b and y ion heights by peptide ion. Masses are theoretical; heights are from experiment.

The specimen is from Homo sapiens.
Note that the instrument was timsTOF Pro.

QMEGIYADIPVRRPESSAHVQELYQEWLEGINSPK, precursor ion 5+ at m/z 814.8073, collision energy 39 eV
389.149   52.8 <b3> | 429.240   100.0 <y8 2+> | 558.325   45.9 <y5> | 615.346   42.8 <y6> |
744.389   35.8 <y7> | 793.355   35.8 <b7> | 857.473   29.6 <y8> | 917.455   74.9 <y15 2+> |
1043.552   66.7 <y9> | 1069.526   20.8 <b19 2+> | 1119.060   47.2 <b20 2+> | 1172.595   27.1 <y10> |
1576.801   35.8 <y13>

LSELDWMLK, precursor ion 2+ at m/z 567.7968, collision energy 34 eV
260.197   56.8 <y2> | 330.166   66.7 <b3> | 391.237   67.4 <y3> | 558.277   27.3 <b5> |
577.317   59.1 <y4> | 692.344   100.0 <y5> | 744.356   54.5 <b6> | 805.428   79.5 <y6> |
934.470   41.7 <y7> | 1021.502   86.4 <y8>

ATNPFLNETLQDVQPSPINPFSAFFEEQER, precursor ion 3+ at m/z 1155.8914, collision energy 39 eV
287.135   58.8 <b3> | 644.340   19.3 <b6> | 855.910   79.8 <y14 2+> | 887.426   30.3 <b8> |
947.952   95.0 <y16 2+> | 984.442   49.6 <y7> | 1055.479   37.8 <y8> | 1101.557   20.2 <b10> |
1119.029   100.0 <y19 2+> | 1142.511   35.3 <y9> | 1411.667   45.4 <y24 2+>

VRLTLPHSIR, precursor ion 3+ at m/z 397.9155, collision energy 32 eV
256.177   38.4 <b2> | 375.235   100.0 <y3> | 409.256   30.8 <b7 2+> | 470.309   45.2 <b4> |
512.294   75.3 <y4> | 583.393   63.0 <b5> | 609.347   52.7 <y5>

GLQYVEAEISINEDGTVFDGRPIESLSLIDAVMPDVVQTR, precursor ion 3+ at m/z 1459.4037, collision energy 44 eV
404.225   100.0 <y3> | 761.383   62.5 <b7> | 814.442   86.4 <y7> | 945.482   26.1 <y8> |
1003.509   48.9 <b9> | 1230.615   25.0 <y11> | 1460.714   10.2 <b27 2+>

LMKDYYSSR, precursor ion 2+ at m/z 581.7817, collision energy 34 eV
488.254   54.4 <b4> | 512.246   100.0 <y4> | 675.310   57.4 <y5> | 790.337   60.4 <y6> |
918.432   77.2 <y7>

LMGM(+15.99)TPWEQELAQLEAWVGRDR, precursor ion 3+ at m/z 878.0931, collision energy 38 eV
302.153   65.7 <b3> | 449.189   35.0 <b4> | 550.236   40.0 <b5> | 551.294   52.9 <y9 2+> |
602.337   44.3 <y5> | 650.841   98.6 <y11 2+> | 707.383   56.4 <y12 2+> | 771.905   100.0 <y13 2+> |
835.934   58.6 <y14 2+> | 993.495   69.3 <y16 2+> | 1042.021   89.3 <y17 2+> | 1092.545   42.8 <y18 2+> |
1101.580   67.1 <y9> | 1166.063   90.0 <y19 2+> | 1194.574   62.8 <y20 2+>

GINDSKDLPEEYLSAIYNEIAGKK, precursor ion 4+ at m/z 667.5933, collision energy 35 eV
275.208   94.2 <y2> | 285.156   86.1 <b3> | 403.266   67.2 <y4> | 461.753   50.0 <y8 2+> |
470.740   100.0 <b9 2+> | 516.350   59.0 <y5> | 518.295   97.6 <y9 2+> | 535.262   46.7 <b10 2+> |
597.330   72.1 <y11 2+> | 599.783   46.7 <b11 2+> | 615.310   67.2 <b6> | 645.393   30.3 <y6> |
653.872   65.6 <y12 2+> | 730.337   18.0 <b7> | 735.404   68.0 <y13 2+> | 759.436   50.0 <y7> |
843.421   68.0 <b8> | 912.973   68.0 <y16 2+> | 922.499   45.1 <y8> | 1027.028   45.9 <y18 2+> |
1035.583   32.8 <y9> | 1069.516   43.4 <b10> | 1106.620   36.9 <y10> | 1193.652   57.4 <y11> |
1198.559   16.4 <b11>

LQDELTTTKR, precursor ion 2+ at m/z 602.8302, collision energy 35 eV
357.177   52.4 <b3> | 404.262   47.6 <y3> | 486.219   46.8 <b4> | 505.309   21.0 <y4> |
606.357   100.0 <y5> | 719.441   61.3 <y6> | 848.484   27.4 <y7> | 963.511   54.1 <y8> |
1091.569   60.5 <y9>

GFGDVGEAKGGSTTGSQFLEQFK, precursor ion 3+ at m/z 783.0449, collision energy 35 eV
294.181   49.4 <y2> | 377.146   46.1 <b4> | 406.221   59.3 <y6 2+> | 470.250   32.4 <y7 2+> |
476.214   66.5 <b5> | 533.235   28.0 <b6> | 551.282   57.7 <y4> | 582.270   32.4 <b13 2+> |
643.325   59.9 <y11 2+> | 662.278   33.0 <b7> | 664.366   39.6 <y5> | 715.352   61.5 <y13 2+> |
733.315   20.9 <b8> | 807.910   42.3 <y15 2+> | 811.435   63.7 <y6> | 842.384   41.2 <b18 2+> |
843.428   45.0 <y16 2+> | 861.410   33.0 <b9> | 898.926   50.5 <b19 2+> | 907.950   41.7 <y17 2+> |
918.432   31.9 <b10> | 936.460   83.5 <y18 2+> | 939.493   14.3 <y7> | 963.447   52.7 <b20 2+> |
985.995   100.0 <y19 2+> | 1026.526   39.6 <y8> | 1027.477   65.4 <b21 2+> | 1043.508   63.7 <y20 2+> |
1062.485   21.4 <b12> | 1072.019   72.5 <y21 2+> | 1083.547   36.8 <y9> | 1163.533   33.5 <b13> |
1184.595   29.1 <y10>

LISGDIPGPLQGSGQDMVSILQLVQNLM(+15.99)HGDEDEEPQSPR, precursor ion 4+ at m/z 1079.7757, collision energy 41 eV
314.207   52.2 <b3> | 486.256   55.3 <b5> | 487.262   30.4 <y4> | 584.315   60.9 <y5> |
599.340   41.0 <b6> | 753.414   36.0 <b8> | 828.352   65.8 <y14 2+> | 998.937   34.2 <y17 2+> |
1055.479   83.8 <y18 2+> | 1086.470   100.0 <y9> | 1119.508   67.7 <y19 2+>

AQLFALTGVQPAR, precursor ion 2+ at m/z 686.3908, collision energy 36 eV
313.187   100.0 <b3> | 343.209   33.3 <y3> | 471.267   51.2 <y4> | 531.293   75.0 <b5> |
570.336   36.9 <y5> | 627.357   45.8 <y6> | 728.405   63.7 <y7> | 745.424   50.0 <b7> |
841.489   39.9 <y8> | 912.526   65.5 <y9> | 1059.595   45.8 <y10> | 1172.679   13.7 <y11>

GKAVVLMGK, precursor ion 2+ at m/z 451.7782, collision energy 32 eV
204.134   89.2 <y2> | 257.161   100.0 <b3> | 335.175   65.1 <y3> | 448.259   57.4 <y4> |
455.298   96.9 <b5> | 547.327   52.7 <y5> | 568.382   55.0 <b6> | 646.396   46.5 <y6> |
699.422   7.0 <b7> | 717.433   39.5 <y7>

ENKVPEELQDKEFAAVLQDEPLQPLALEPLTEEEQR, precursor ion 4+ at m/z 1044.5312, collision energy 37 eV
471.256   87.9 <b4> | 501.249   99.0 <y8 2+> | 561.263   31.3 <y4> | 622.312   56.5 <y10 2+> |
657.830   76.8 <y11 2+> | 690.305   76.8 <y5> | 762.899   56.5 <y13 2+> | 791.353   44.4 <y6> |
826.928   86.9 <y14 2+> | 914.460   13.1 <b16 2+> | 931.997   54.5 <y16 2+> | 971.002   58.6 <b17 2+> |
996.518   60.6 <y17 2+> | 1001.490   57.6 <y8> | 1092.545   100.0 <b19 2+> | 1130.532   69.7 <y9> |
1157.066   79.8 <b20 2+> | 1243.616   80.8 <y10> | 1262.134   74.8 <b22 2+> | 1314.654   34.4 <y11> |
1326.164   56.5 <b23 2+> | 1431.232   20.2 <b25 2+> | 1524.790   57.6 <y13>